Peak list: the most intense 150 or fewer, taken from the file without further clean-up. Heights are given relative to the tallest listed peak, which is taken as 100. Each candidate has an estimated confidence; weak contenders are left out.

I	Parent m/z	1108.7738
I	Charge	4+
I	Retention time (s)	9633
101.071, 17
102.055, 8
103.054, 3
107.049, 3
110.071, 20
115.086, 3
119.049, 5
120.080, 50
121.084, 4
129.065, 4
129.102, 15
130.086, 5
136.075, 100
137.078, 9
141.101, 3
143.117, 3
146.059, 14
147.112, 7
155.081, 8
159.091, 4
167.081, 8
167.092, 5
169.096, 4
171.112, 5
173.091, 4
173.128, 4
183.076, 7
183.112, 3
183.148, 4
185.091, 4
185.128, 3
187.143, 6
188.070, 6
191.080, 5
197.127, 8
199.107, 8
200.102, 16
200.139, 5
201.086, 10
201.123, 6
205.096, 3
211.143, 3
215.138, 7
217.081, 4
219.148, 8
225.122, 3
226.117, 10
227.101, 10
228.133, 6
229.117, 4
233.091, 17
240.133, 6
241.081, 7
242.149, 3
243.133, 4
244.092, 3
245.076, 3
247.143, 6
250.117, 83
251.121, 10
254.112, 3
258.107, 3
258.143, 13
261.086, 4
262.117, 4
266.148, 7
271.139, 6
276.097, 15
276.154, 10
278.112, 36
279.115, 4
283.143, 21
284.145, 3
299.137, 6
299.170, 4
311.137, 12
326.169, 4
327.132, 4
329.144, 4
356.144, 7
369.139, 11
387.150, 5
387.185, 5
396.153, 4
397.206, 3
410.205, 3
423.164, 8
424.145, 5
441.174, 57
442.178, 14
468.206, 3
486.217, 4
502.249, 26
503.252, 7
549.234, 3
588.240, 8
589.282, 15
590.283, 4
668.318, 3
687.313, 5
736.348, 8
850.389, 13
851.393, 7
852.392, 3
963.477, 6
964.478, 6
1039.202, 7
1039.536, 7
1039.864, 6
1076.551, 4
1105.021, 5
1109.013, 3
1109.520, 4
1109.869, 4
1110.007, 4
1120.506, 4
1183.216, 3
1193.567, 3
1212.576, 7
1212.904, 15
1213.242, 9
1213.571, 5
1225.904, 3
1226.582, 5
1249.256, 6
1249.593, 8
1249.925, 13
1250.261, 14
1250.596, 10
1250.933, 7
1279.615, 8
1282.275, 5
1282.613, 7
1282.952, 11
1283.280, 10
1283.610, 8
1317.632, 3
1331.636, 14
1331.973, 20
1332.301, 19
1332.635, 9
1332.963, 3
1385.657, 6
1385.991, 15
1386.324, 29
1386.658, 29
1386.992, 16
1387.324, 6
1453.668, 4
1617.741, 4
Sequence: NYYFVAQAELTIDGVNDKEEHQLTDEAFDILNFSPEEK (prob. 90%)
Modifications: none
Elemental formula: C198H291N47O69
Calculated monoisotopic mass: 4431.0707 Da
Intensity explained: 70%
Bond coverage: 12 of 37
Measured neutral mass: 4431.066 Da
Peaks accounted for:
- Q immonium, 101.07
- E immonium, 102.06
- H immonium, 110.07
- F immonium, 120.08
- F immonium isotope, 121.08
- y1-H2O, 129.10
- y1-NH3, 130.09
- Y immonium, 136.08
- Y immonium isotope, 137.08
- internal VA-CO, 143.12
- y1, 147.11
- internal SP-H2O, 167.08
- internal VA, 171.11
- internal AE-CO, 173.09
- internal AE-H2O, 183.08
- internal SP, 185.09
- internal LT-CO, 187.14
- internal LT-H2O, 197.13
- internal PE-CO, 199.11
- internal AQ, 200.10
- internal LN-CO, 200.14
- internal AE, 201.09
- internal ID-CO, 201.12
- internal LT, 215.14
- internal TD, 217.08
- internal FV-CO, 219.15
- internal EL-H2O, 225.12
- internal PE, 227.10
- internal LN, 228.13
- internal ID, 229.12
- internal QL, 242.15
- internal EL, 243.13
- internal DE, 245.08
- internal FV, 247.14
- a2, 250.12
- a2 isotope, 251.12
- y2-H2O, 258.14
- b2-NH3, 261.09
- internal NF, 262.12
- internal AQA, 271.14
- y2, 276.15
- b2, 278.11
- b2 isotope, 279.12
- internal YF-CO, 283.14
- internal YF-CO isotope, 284.15
- internal YY-CO, 299.14
- internal VAQ, 299.17
- internal YF, 311.14
- internal YY, 327.13
- internal QAE, 329.14
- internal PEE, 356.14
- y3-H2O, 387.19
- internal EEH, 396.15
- internal YFV, 410.21
- b3-H2O, 423.16
- b3-NH3, 424.15
- b3, 441.17
- b3 isotope, 442.18
- y4, 502.25
- y4 isotope, 503.25
- b4, 588.24
- y5, 589.28
- y5 isotope, 590.28
- b5, 687.31
- y6, 736.35
- y7, 850.39
- y7 isotope, 851.39
- y7 2nd isotope, 852.39
- y8, 963.48
- y8 isotope, 964.48
- y9, 1076.55
- y33(3+), 1249.26
- y33(3+) isotope, 1249.59
- y33(3+) 2nd isotope, 1249.93
- y33(3+) 3rd isotope, 1250.26
- y34(3+), 1282.28
- y34(3+) isotope, 1282.61
- y34(3+) 2nd isotope, 1282.95
- y34(3+) 3rd isotope, 1283.28
- y36(3+), 1385.66
- y36(3+) isotope, 1385.99
- y36(3+) 2nd isotope, 1386.32
- y36(3+) 3rd isotope, 1386.66

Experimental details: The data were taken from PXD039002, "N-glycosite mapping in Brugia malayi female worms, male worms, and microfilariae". The sample derives from Brugia malayi. Experimental condition: material: microfilariae; time: microfilariae; treatment: PNGase F deglycosylation in 18O water; extract: total tryptic peptides (no enrichment). The proteins underwent trypsin digestion. How were the spectra acquired? On Q Exactive, using HCD.